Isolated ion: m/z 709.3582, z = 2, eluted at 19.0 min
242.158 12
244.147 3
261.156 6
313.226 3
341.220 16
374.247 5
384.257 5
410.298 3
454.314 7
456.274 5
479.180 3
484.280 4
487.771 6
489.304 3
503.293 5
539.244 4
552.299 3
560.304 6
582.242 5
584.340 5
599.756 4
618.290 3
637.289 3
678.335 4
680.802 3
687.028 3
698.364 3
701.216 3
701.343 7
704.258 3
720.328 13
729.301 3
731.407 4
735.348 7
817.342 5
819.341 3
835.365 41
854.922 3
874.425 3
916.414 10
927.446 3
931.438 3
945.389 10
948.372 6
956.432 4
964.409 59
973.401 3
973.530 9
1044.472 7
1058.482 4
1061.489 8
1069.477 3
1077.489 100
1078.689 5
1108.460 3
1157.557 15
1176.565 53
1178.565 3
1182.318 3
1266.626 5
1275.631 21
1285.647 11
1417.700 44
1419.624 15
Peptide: AAVVIEDC[+57.0215]GEIKN
Confidence: firm
Could also be: none
Modifications: carbamidomethylation on C8
Molecular formula: C59H100N16O22S
Precursor mass error: +7.0 ppm
Explained intensity: 65%
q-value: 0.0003
Order not shown by the fragments: G9-E10
Assignments: 261.156 (y2), 313.226 (a4), 341.220 (b4), 374.247 (y3), 539.244 (y9(2+)), 560.304 (y5), 698.364 (b7), 720.328 (y6), 817.342 (y7-H2O), 835.365 (y7), 964.409 (y8), 1044.472 (b10), 1077.489 (y9), 1157.557 (b11), 1176.565 (y10), 1275.631 (y11), 1285.647 (b12), 1417.700 (precursor)

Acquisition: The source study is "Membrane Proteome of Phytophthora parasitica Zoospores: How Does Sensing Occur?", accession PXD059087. Sample from Phytophthora nicotianae. The digest was prepared with trypsin. The instrument was timsTOF Pro.